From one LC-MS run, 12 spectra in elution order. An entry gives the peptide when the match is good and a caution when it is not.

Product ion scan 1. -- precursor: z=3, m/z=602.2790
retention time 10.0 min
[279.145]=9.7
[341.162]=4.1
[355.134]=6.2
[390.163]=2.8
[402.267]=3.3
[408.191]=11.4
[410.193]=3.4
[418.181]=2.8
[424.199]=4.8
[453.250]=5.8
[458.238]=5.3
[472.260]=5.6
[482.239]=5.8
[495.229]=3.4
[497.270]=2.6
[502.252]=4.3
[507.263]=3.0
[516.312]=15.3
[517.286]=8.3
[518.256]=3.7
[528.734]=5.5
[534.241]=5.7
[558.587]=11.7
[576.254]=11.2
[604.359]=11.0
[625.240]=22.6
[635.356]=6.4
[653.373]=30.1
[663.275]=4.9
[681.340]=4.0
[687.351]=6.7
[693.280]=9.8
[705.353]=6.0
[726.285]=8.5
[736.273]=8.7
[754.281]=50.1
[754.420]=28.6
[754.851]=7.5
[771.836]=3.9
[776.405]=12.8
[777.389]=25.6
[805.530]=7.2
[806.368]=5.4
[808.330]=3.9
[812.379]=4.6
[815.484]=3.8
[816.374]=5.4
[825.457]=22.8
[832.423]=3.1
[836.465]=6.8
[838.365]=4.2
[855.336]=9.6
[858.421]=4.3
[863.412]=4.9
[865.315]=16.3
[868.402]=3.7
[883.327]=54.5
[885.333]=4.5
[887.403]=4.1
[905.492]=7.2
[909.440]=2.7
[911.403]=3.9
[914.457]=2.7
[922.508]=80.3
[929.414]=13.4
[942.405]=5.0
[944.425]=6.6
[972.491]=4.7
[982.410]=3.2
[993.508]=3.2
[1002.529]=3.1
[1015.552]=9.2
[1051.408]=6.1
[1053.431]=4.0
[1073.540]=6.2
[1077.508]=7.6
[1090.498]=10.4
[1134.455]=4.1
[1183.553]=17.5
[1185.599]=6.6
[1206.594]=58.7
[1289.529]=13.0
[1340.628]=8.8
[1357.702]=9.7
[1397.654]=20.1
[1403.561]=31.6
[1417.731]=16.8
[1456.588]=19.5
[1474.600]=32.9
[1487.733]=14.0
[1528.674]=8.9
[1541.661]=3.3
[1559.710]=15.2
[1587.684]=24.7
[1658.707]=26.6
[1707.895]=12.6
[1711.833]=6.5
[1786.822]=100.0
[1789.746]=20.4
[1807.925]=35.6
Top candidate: (fo)-IHEGC(cam)EEPATHNALAK 90%
Monoisotopic mass: 1803.8210 Da
Precursor mass error: -3.2 ppm
Precursor neutral mass: 1803.815 Da
Order not shown by the fragments: I1-H2
Marked peaks: b2 at 279.145, y4 at 402.267, b3 at 408.191, y9-17^2+ at 453.250, y5 at 516.312, b5 at 625.240, y6 at 653.373, b12-18^2+ at 693.280, a6 at 726.285, b6-18 at 736.273, b6 at 754.281, y7 at 754.420, y14-18^2+ at 754.851, y8 at 825.457, b7-18 at 865.315, b7 at 883.327, y9-17 at 905.492, y9 at 922.508, b9 at 1051.408, b10-18 at 1134.455, b11 at 1289.529, y12 at 1340.628, y13 at 1397.654, b12 at 1403.561, b13-18 at 1456.588, b13 at 1474.600, b14 at 1587.684, b15 at 1658.707

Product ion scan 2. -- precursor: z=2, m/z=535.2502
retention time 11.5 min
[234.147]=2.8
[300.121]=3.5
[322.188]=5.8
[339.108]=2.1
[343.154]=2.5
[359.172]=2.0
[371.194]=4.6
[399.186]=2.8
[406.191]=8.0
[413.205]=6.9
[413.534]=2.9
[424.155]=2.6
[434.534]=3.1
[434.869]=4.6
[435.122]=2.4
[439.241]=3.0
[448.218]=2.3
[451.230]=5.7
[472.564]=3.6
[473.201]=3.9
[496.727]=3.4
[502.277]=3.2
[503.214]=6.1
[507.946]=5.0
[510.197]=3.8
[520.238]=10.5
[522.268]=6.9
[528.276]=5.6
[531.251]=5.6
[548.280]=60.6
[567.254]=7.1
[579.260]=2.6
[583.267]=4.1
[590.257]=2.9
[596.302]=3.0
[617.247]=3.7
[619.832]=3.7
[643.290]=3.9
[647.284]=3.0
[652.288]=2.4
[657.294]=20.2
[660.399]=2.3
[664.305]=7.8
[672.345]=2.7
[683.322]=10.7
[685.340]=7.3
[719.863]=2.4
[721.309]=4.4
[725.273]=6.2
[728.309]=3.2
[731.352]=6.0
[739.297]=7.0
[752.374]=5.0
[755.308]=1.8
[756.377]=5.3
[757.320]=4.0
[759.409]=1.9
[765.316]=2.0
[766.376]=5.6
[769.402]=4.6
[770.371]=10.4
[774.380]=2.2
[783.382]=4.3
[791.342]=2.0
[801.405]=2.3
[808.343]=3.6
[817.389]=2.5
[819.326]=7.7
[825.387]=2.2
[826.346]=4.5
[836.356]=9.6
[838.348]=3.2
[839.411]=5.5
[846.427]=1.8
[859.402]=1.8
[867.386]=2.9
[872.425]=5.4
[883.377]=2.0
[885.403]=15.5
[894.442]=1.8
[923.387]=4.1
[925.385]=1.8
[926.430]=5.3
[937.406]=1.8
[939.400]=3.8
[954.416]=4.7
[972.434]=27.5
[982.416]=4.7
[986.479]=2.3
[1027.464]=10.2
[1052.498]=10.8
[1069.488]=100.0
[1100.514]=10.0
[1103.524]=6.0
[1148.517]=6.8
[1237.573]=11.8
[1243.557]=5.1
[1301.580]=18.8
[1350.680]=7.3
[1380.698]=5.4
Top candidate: PSDLHNGDSK 99%
Monoisotopic mass: 1068.4836 Da
Precursor mass error: +2.1 ppm
Organism: Mus musculus
Precursor neutral mass: 1068.486 Da
Order not shown by the fragments: G7-D8
Marked peaks: y2 at 234.147, b3 at 300.121, y4 at 406.191, b4 at 413.205, int. HNGD at 424.155, y5-17 at 503.214, y5 at 520.238, b6-17 at 647.284, y6 at 657.294, b6 at 664.305, y7-18 at 752.374, y7 at 770.371, b8-17 at 819.326, b8 at 836.356, y8-18 at 867.386, y8 at 885.403, b9 at 923.387, y9-18 at 954.416, y9 at 972.434, parent at 1069.488

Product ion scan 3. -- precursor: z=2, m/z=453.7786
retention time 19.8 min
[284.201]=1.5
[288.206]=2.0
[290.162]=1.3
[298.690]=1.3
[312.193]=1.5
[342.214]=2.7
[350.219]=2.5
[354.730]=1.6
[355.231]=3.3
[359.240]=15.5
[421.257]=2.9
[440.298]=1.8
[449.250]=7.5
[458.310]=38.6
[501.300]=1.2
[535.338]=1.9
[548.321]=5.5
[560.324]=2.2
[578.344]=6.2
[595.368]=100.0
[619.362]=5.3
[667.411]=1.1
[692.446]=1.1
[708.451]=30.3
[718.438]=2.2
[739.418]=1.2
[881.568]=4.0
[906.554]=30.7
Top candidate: (fo)-AVLHVALR 85%; else another sequence or form 15%
Monoisotopic mass: 905.5447 Da
Precursor mass error: -2.2 ppm
Precursor neutral mass: 905.543 Da
Order not shown by the fragments: A1-V2, L7-R8
Marked peaks: a3 at 284.201, y2 at 288.206, b3 at 312.193, y3-17 at 342.214, int. VLH at 350.219, y6^2+ at 354.730, y3 at 359.240, a4 at 421.257, y4-18 at 440.298, b4 at 449.250, y4 at 458.310, b5 at 548.321, y5-17 at 578.344, y5 at 595.368, b6 at 619.362, y6 at 708.451, parent at 906.554

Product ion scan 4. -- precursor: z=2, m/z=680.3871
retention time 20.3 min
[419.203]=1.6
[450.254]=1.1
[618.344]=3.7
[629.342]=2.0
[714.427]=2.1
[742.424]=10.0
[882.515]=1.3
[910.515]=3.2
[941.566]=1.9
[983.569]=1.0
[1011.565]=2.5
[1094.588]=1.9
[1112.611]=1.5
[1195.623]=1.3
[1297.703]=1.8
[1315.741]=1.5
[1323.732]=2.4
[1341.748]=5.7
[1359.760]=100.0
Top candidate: (fo)-FSRPLLPATTTK 70%; else FS(fo)RPLLPATTTK 10%; else another sequence or form 20%
These differ only in where the modification sits.
Precursor neutral mass: 1358.760 Da
Marked peaks (best match): b3 at 419.203, y4 at 450.254, y6 at 618.344, b5 at 629.342, a6 at 714.427, b6 at 742.424, a8 at 882.515, b8 at 910.515, y9 at 941.566, a9 at 983.569, b9 at 1011.565, b10-18 at 1094.588, b10 at 1112.611, parent at 1359.760

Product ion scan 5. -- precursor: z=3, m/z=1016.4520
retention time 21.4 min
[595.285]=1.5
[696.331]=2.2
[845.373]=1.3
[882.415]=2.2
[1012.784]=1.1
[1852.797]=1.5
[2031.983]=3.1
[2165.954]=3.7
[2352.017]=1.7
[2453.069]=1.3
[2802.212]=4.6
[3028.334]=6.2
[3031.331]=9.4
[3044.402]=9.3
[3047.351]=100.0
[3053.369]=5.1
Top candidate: no peptide assigned
Precursor neutral mass: 3046.334 Da

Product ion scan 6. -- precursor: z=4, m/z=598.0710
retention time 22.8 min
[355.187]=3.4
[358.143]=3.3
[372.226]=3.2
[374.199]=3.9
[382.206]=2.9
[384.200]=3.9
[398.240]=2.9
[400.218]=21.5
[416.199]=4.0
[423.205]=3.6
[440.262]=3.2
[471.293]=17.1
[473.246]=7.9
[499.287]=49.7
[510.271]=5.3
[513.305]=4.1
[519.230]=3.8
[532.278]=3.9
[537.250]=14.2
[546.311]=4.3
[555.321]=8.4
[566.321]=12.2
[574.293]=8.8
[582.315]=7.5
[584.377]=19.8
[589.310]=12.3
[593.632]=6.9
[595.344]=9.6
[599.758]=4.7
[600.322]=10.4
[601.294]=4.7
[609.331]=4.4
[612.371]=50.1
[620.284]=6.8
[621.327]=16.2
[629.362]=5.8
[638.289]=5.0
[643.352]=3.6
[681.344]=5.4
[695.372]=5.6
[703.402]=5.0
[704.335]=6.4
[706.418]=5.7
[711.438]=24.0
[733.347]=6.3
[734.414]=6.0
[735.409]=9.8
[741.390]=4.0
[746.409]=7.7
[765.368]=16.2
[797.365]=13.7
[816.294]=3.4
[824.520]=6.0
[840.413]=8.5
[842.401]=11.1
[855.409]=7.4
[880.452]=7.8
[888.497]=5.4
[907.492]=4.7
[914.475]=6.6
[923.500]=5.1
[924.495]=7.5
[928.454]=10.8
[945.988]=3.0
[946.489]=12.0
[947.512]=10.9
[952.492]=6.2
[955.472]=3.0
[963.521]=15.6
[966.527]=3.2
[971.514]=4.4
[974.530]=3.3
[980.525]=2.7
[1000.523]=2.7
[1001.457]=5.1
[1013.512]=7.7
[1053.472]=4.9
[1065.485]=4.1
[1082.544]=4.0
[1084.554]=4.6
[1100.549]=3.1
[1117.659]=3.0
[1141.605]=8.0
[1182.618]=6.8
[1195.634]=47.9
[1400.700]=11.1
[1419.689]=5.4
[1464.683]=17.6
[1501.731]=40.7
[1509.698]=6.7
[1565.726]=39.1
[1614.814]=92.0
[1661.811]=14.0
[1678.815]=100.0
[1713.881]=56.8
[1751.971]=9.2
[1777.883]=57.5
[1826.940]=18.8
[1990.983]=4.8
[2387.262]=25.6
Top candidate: KGDVVIVLTGWRPGS(-h2o)GFTNTM(ox)R 60%; else KGDVVIVLTGWRPGSGFT(-h2o)NTM(ox)R 20%; else another sequence or form 20%
These differ only in where the modification sits.
Precursor neutral mass: 2388.255 Da
Marked peaks (best match): a4 at 372.226, b4-18 at 382.206, b4 at 400.218, y3 at 423.205, a5 at 471.293, y4-64 at 473.246, b5 at 499.287, y4-18 at 519.230, y4 at 537.250, y5-64 at 574.293, a6 at 584.377, b6-17 at 595.344, b6 at 612.371, y5-18 at 620.284, y5 at 638.289, y12^2+ at 704.335, b7 at 711.438, b8 at 824.520, y16-18^2+ at 880.452, y17^2+ at 945.988, y10 at 1065.485, y13 at 1464.683, y14-64 at 1501.731, y14 at 1565.726, y15-64 at 1614.814, y15-17 at 1661.811, y15 at 1678.815, y16-64 at 1713.881, b17 at 1751.971, y16 at 1777.883

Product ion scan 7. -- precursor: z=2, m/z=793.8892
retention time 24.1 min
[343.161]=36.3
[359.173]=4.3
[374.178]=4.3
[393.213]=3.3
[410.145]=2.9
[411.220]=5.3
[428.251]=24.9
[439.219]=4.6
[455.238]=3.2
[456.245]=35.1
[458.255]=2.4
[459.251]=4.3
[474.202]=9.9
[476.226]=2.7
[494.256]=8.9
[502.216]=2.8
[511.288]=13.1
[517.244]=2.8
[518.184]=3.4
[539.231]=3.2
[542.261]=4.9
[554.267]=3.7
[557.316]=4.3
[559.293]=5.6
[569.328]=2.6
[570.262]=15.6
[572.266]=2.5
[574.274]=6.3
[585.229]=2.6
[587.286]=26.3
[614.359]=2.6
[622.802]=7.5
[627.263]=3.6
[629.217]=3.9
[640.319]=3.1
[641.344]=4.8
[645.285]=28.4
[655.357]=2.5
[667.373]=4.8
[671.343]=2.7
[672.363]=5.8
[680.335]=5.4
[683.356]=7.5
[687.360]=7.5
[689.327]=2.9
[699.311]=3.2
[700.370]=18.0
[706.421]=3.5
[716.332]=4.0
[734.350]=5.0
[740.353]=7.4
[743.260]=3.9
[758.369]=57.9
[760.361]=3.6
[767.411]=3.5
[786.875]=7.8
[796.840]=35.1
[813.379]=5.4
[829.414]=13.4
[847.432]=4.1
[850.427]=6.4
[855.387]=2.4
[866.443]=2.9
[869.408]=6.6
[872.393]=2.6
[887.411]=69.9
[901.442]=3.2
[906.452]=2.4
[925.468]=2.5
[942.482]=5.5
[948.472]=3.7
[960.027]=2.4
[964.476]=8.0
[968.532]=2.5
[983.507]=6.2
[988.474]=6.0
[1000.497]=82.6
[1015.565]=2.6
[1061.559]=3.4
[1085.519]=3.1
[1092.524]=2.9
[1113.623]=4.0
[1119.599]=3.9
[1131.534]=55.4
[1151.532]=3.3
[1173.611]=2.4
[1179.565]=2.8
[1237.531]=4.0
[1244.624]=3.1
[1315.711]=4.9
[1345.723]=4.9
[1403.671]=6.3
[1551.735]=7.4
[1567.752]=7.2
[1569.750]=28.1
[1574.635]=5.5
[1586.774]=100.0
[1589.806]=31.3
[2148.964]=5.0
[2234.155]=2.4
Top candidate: LDNLMLELDGT(-h2o)ENK 20%; else LDNLMLELD(-h2o)GTENK 15%; else another sequence or form 65%
These differ only in where the modification sits.
Precursor neutral mass: 1585.764 Da
Marked peaks (best match): b3 at 343.161, int. NLM at 359.173, a4 at 428.251, b4-17 at 439.219, b4 at 456.245, int. DNLM at 474.202, a5 at 559.293, b5-17 at 570.262, b5 at 587.286, y6 at 645.285, b6 at 700.370, y7-18 at 740.353, y7 at 758.369, b7 at 829.414, y8-18 at 869.408, y8 at 887.411, b8-17 at 925.468, y9 at 1000.497, y10 at 1131.534, b11-18 at 1179.565, y11 at 1244.624, parent at 1586.774

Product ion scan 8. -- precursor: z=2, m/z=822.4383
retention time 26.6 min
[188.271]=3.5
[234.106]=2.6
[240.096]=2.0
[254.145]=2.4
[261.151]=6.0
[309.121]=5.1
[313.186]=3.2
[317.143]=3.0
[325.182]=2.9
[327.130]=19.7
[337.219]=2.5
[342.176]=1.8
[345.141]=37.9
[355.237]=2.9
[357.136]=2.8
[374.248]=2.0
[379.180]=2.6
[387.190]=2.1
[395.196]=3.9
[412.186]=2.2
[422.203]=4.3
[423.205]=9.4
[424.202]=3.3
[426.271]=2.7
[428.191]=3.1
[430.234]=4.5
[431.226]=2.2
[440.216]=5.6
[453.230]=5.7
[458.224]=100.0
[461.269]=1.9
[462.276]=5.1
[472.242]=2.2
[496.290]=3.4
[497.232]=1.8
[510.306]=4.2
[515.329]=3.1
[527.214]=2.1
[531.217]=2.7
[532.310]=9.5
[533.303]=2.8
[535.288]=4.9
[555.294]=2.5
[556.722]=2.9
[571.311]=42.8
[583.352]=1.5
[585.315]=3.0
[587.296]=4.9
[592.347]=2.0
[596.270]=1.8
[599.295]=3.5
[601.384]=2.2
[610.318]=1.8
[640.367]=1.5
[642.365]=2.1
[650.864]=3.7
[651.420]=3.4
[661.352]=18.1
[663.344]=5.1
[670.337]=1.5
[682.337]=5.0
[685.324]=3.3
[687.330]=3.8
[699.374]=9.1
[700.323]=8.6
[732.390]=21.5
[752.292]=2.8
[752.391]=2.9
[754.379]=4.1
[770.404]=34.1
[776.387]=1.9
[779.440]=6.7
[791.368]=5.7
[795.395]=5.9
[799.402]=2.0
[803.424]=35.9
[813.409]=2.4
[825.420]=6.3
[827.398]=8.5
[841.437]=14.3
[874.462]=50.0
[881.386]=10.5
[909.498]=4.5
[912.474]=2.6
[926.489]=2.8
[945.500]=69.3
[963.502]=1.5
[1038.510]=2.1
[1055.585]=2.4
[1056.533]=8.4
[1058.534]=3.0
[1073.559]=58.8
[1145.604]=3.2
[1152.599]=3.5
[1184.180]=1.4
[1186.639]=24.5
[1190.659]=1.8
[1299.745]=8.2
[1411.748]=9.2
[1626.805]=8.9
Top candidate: (fo)-STQLLQAAAAEASLNK 90%
Monoisotopic mass: 1642.8526 Da
Precursor mass error: +5.7 ppm
Organism: Mus musculus
Precursor neutral mass: 1642.862 Da
Order not shown by the fragments: S1-Q3, S13-L14, N15-K16
Marked peaks: y2 at 261.151, int. LQA at 313.186, a3 at 317.143, b3-18 at 327.130, int. QAAA at 342.176, b3 at 345.141, int. QLL at 355.237, int. LLQA at 426.271, b4-18 at 440.216, b4 at 458.224, y4 at 461.269, y5 at 532.310, b5 at 571.311, y12-17^2+ at 585.315, y6 at 661.352, b6-17 at 682.337, b6 at 699.374, y7 at 732.390, b7-18 at 752.391, b7 at 770.404, y8 at 803.424, b8 at 841.437, y9 at 874.462, b9 at 912.474, y10 at 945.500, y11-17 at 1056.533, y11 at 1073.559, y12 at 1186.639

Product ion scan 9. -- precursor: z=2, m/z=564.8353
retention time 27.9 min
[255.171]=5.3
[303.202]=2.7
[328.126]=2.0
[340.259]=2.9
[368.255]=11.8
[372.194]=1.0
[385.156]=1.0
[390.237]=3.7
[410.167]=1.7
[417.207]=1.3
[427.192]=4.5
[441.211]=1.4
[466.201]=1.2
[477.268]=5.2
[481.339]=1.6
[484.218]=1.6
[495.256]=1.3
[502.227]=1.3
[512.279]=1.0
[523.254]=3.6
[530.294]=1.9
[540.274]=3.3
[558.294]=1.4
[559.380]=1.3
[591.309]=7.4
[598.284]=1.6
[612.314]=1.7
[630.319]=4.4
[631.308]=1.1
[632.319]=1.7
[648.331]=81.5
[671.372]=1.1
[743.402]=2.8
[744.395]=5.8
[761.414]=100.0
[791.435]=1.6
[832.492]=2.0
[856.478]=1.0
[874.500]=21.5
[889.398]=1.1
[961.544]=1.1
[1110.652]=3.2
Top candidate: (fo)-LLLIGNSSVGK 40%; else (fo)-ILIIGNSSVGK 40%; else (fo)-LLIIGNSSVGK 10%
Mass alone cannot separate the I and L versions.
Precursor neutral mass: 1127.656 Da
Marked peaks (best match): b2 at 255.171, y3 at 303.202, a3 at 340.259, b3 at 368.255, y4 at 390.237, y5 at 477.268, b4 at 481.339, y6 at 591.309, y7-18 at 630.319, y7-17 at 631.308, y7 at 648.331, y8-18 at 743.402, y8-17 at 744.395, y8 at 761.414, y9 at 874.500

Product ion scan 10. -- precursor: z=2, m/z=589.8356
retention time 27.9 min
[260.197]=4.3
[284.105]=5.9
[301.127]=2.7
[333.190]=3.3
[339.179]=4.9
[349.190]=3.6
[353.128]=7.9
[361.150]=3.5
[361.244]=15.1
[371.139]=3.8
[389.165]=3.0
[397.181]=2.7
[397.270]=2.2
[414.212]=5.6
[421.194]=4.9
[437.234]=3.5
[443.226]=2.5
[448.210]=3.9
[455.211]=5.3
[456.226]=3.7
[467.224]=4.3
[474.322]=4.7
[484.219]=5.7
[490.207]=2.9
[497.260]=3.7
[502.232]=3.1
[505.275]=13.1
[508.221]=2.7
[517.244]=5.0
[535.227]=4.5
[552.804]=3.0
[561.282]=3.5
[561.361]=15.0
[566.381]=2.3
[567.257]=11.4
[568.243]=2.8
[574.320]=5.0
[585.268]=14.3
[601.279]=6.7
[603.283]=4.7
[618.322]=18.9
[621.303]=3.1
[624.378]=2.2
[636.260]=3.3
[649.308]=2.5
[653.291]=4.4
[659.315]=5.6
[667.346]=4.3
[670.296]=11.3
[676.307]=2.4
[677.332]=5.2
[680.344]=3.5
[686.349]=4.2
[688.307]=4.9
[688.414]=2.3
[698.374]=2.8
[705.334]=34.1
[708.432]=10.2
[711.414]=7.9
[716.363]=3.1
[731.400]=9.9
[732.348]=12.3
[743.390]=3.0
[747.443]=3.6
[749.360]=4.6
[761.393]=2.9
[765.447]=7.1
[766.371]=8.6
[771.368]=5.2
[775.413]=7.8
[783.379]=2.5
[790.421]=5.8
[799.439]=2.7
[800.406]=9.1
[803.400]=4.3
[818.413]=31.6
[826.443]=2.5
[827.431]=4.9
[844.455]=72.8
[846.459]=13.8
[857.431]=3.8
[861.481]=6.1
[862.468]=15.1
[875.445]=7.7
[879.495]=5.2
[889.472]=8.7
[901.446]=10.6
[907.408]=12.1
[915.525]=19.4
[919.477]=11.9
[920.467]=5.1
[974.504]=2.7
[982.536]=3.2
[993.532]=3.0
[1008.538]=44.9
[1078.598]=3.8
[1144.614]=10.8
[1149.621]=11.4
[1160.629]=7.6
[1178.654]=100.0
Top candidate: unidentified
Precursor neutral mass: 1177.657 Da

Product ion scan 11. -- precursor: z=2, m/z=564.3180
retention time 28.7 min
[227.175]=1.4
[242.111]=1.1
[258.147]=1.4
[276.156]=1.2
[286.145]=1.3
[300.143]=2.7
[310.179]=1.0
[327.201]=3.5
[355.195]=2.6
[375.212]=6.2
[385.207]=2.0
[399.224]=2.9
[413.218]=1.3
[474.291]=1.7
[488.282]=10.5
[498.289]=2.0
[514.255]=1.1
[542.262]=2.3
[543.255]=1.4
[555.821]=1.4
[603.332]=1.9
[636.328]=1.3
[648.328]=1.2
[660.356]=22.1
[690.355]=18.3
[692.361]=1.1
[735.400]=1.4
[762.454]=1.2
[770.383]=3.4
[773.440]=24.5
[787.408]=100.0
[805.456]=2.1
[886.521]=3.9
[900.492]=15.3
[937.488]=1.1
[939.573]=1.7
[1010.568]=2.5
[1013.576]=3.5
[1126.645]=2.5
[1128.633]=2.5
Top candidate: (fo)-VNILGEVVEK 85%; else another sequence or form 15%
Monoisotopic mass: 1126.6234 Da
Precursor mass error: -1.7 ppm
Organism: Mus musculus
Precursor neutral mass: 1126.621 Da
Order not shown by the fragments: V1-N2, E9-K10
Marked peaks: b2 at 242.111, y2-18 at 258.147, y2 at 276.156, a3 at 327.201, b3 at 355.195, int. GEVV at 385.207, int. LGEV at 399.224, y4 at 474.291, y5 at 603.332, b6-18 at 636.328, y6 at 660.356, b7-18 at 735.400, y7 at 773.440, y8 at 886.521

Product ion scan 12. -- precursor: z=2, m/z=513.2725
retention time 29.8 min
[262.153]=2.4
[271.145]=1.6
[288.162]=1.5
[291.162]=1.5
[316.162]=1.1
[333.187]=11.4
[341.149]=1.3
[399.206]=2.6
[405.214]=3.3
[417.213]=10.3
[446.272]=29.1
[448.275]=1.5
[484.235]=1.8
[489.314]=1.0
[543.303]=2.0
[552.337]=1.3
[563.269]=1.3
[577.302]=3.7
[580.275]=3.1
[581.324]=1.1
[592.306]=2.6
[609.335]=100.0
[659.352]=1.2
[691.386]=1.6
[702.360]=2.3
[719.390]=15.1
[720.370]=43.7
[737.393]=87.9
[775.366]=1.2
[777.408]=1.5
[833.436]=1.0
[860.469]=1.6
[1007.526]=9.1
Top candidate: (fo)-FIQYLASR 85%; else another sequence or form 15%
Monoisotopic mass: 1024.5342 Da
Precursor mass error: -3.6 ppm
Precursor neutral mass: 1024.530 Da
Order not shown by the fragments: F1-I2, S7-R8
Marked peaks: y2 at 262.153, b2-18 at 271.145, y3-17 at 316.162, y3 at 333.187, b3-18 at 399.206, int. IQY at 405.214, b3 at 417.213, y4 at 446.272, b4 at 580.275, y5-17 at 592.306, y5 at 609.335, y6-18 at 719.390, y6-17 at 720.370, y6 at 737.393

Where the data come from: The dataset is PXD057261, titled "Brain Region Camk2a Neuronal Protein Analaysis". The sample material stems from Mus musculus. The sample: extract: BONCAT-labelled protein enrichment (DBCO beads). Digestion enzyme: trypsin. The peptides were measured on timsTOF Pro.